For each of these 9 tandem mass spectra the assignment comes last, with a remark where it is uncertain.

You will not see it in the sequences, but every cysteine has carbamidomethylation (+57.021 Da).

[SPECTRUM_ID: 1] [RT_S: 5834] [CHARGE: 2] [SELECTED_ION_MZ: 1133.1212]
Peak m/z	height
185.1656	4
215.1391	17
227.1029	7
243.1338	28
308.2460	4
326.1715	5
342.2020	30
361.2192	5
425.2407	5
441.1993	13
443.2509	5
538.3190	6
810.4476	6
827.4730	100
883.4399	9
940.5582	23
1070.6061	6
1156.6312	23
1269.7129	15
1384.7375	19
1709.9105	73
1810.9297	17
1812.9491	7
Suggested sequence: ELVITPEVDLSEIPGAQISVR
Confidence: 0.98
Precursor mass error: +0.6 ppm
Peak annotations:
361.22 → y3
827.47 → y8
940.56 → y9
1156.63 → y11
1269.71 → y12
1384.74 → y13
1709.91 → y16
243.13 → b2
342.20 → b3
810.45 → y8-NH3
538.32 → b5-H2O
215.14 → a2
227.10 → internal-PE
326.17 → internal-PEV
441.20 → internal-PEVD
443.25 → internal-LSEI

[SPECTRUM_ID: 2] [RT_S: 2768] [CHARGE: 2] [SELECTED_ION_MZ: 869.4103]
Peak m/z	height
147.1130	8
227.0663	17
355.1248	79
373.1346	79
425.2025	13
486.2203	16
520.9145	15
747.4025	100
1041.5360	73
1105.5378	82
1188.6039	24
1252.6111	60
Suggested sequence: EDQIFPM(+15.99)NPPKYDK
Confidence: 0.90
Precursor mass error: -1.1 ppm
Peak annotations:
147.11 → y1
425.20 → y3
747.40 → y6
1105.54 → y9
1252.61 → y10
373.13 → b3
486.22 → b4
1041.54 → y9-CH4SO
1188.60 → y10-CH4SO
227.07 → b2-H2O
355.12 → b3-H2O

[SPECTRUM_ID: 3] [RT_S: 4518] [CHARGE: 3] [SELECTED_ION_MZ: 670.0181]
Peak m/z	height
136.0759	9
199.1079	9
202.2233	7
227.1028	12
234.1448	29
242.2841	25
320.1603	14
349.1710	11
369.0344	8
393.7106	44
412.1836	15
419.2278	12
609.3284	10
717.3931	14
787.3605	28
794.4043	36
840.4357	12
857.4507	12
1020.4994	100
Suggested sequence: YRVLNASAIPEGQFIDSK
Confidence: 0.90
Precursor mass error: -5.0 ppm
Peak annotations:
234.14 → y2
349.17 → y3
609.33 → y5
794.40 → y7
1020.50 → y9
199.11 → internal-PE-CO
227.10 → internal-PE
412.18 → internal-PEGQ
136.08 → Y immonium

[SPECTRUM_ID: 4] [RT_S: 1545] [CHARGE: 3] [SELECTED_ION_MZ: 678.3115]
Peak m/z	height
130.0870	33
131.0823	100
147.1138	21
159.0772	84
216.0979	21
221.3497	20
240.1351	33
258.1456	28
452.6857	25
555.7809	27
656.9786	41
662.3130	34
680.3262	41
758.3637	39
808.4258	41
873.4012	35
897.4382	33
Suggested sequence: SAETEKEM(+15.99)ATMKEEFQK
Confidence: 0.80
Other candidates: SAETEKEMATM(+15.99)KEEFQK 0.10
Peak annotations for the leading candidate:
147.11 → y1
680.33 → y5
808.43 → y6
758.36 → y12(2+)
873.40 → y14(2+)
159.08 → b2
130.09 → y1-NH3
258.15 → y2-NH3
662.31 → y5-H2O
452.69 → b8-H2O(2+)
131.08 → a2
656.98 → parent-CH4SO(3+)

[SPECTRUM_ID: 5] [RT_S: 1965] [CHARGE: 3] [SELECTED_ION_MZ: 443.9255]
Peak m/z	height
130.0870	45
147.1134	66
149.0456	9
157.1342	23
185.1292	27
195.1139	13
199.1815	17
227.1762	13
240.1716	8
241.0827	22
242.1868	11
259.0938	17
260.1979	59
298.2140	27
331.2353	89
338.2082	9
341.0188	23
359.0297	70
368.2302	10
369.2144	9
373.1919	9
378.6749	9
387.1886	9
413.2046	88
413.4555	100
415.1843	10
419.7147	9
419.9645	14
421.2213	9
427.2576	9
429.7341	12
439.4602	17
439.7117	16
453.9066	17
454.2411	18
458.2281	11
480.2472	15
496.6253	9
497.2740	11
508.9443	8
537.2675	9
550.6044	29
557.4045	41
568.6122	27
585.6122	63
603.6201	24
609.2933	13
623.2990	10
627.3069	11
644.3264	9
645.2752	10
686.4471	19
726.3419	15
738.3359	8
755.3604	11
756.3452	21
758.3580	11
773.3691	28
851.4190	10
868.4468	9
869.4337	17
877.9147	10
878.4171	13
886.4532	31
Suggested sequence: KKEEEELIALK
Confidence: 0.99
Precursor mass error: -0.3 ppm
Peak annotations:
147.11 → y1
260.20 → y2
331.24 → y3
557.40 → y5
686.45 → y6
644.33 → b5
773.37 → b6
387.19 → b6(2+)
886.45 → b7
130.09 → y1-NH3
242.19 → y2-H2O
240.17 → b2-NH3
368.23 → b3-H2O
369.21 → b3-NH3
497.27 → b4-H2O
627.31 → b5-NH3
755.36 → b6-H2O
756.35 → b6-NH3
378.67 → b6-NH3(2+)
868.45 → b7-H2O
869.43 → b7-NH3
298.21 → internal-LIA
427.26 → internal-ELIA

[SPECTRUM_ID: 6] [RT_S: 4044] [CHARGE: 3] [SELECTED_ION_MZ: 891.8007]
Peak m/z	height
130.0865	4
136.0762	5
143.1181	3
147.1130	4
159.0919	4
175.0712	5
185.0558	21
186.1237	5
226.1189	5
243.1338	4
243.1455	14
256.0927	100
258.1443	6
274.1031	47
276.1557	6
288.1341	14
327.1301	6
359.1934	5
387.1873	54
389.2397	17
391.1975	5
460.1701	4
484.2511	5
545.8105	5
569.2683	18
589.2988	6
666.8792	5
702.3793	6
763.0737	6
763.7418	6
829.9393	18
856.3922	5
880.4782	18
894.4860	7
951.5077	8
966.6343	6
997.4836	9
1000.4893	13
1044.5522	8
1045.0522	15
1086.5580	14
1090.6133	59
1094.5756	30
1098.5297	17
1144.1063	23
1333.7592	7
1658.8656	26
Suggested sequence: DSALVTWNKPNDGGKPITNYILEK
Confidence: 0.90
Precursor mass error: -0.3 ppm
Peak annotations:
147.11 → y1
276.16 → y2
389.24 → y3
880.48 → y7
1090.61 → y9
545.81 → y9(2+)
666.88 → y12(2+)
1658.87 → y15
829.94 → y15(2+)
1094.58 → y19(2+)
1144.11 → y20(2+)
274.10 → b3
387.19 → b4
130.09 → y1-NH3
258.14 → y2-H2O
185.06 → b2-H2O
256.09 → b3-H2O
175.07 → a2
359.19 → a4
186.12 → internal-GK
243.13 → internal-LE
243.15 → internal-NK
288.13 → internal-TW
327.13 → internal-PND
391.20 → internal-NYI
569.27 → internal-PNDGGK
589.30 → internal-PITNY
702.38 → internal-PITNYI
136.08 → Y immonium
159.09 → W immonium

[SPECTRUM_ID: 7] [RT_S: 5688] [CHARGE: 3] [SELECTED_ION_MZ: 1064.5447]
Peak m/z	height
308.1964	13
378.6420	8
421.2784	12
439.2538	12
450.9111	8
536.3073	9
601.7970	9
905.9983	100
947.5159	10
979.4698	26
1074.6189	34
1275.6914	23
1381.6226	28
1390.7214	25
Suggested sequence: EVSKDSAYVTWDPPIIDGGSPIINYVVEK
Confidence: 0.60
Peak annotations:
1074.62 → y9
1275.69 → y12
1390.72 → y13
906.00 → y17(2+)
979.47 → b9
1381.62 → b12
308.20 → internal-PPI
421.28 → internal-PPII
439.25 → internal-PIID
536.31 → internal-PPIID

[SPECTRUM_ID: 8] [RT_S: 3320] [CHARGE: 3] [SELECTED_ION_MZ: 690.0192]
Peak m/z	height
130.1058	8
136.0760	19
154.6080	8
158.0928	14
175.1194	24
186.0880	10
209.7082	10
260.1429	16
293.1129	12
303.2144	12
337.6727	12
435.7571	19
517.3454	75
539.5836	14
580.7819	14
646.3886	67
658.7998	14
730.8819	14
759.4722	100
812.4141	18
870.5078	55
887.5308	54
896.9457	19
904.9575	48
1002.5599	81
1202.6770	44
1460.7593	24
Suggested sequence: MKNAYEESLDQLETLKR
Confidence: 0.99
Precursor mass error: +2.5 ppm
Peak annotations:
175.12 → y1
303.21 → y2
517.35 → y4
646.39 → y5
759.47 → y6
887.53 → y7
1002.56 → y8
1202.68 → y10
1460.76 → y12
730.88 → y12(2+)
812.41 → y13(2+)
904.96 → y15(2+)
260.14 → b2
158.09 → y1-NH3
870.51 → y7-NH3
435.76 → y7-NH3(2+)
186.09 → internal-NA
293.11 → internal-YE
136.08 → Y immonium

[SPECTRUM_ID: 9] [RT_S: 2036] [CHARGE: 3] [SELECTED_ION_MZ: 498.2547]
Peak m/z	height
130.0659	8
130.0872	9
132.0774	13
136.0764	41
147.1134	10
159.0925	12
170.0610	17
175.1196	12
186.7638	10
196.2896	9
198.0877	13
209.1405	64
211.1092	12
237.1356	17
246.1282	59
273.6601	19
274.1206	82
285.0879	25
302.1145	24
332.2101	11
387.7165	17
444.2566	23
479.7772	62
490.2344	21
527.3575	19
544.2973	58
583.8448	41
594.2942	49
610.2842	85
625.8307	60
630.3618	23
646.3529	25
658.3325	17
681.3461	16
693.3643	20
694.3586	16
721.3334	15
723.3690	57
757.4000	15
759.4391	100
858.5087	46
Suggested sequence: NQYEALVETNRR
Confidence: 0.99
Precursor mass error: -0.5 ppm
Peak annotations:
175.12 → y1
273.66 → y4(2+)
387.72 → y6(2+)
444.26 → y7(2+)
479.78 → y8(2+)
544.30 → y9(2+)
625.83 → y10(2+)
658.33 → y5-NH3
757.40 → y6-NH3
681.35 → y11-NH3(2+)
136.08 → Y immonium

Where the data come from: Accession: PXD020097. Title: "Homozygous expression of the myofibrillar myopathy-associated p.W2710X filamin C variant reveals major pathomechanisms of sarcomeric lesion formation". This one is from Mus musculus. Protease for the digest: trypsin. The instrument used was Q Exactive.